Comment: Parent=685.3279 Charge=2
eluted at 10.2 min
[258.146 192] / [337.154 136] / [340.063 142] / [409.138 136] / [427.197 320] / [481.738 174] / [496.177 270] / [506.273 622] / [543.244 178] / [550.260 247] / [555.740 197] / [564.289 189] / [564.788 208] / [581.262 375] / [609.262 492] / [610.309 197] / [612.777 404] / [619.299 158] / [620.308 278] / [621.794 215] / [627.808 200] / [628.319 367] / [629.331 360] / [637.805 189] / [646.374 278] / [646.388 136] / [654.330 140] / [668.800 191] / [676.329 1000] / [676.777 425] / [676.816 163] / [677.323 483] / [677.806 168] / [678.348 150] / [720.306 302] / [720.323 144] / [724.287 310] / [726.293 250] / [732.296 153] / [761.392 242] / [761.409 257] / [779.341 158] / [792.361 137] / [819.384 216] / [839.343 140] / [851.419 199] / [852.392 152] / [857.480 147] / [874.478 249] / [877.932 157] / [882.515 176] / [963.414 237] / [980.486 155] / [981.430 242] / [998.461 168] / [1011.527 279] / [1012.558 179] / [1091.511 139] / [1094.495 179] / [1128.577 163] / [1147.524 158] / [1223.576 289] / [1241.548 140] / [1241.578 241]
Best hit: DQDHLDKEIEK
Chance of being right: 0.99
Alternatives: n/a
PTMs: none
Error: -7.9 ppm
Backbone bonds with an ion: 9 of 10
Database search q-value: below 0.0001
Measured neutral mass: 1368.641 Da
Residues whose order the peaks leave open: Q2-D3
Labelled peaks: 258.146 y2-H2O; 496.177 b4; 506.273 y8++; 581.262 a5; 609.262 b5; 619.299 y10-NH3++; 627.808 y10++; 646.374 y5; 676.329 prec-H2O++; 676.816 prec-NH3++; 724.287 b6; 761.409 y6; 852.392 b7; 874.478 y7; 963.414 b8-H2O; 981.430 b8; 1011.527 y8; 1094.495 b9; 1223.576 b10

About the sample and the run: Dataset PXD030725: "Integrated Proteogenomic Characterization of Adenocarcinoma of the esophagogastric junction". The sample was obtained from Homo sapiens. Experimental condition: material: esophagogastric junction tissue. Cleaved with trypsin. Measured on autoflex.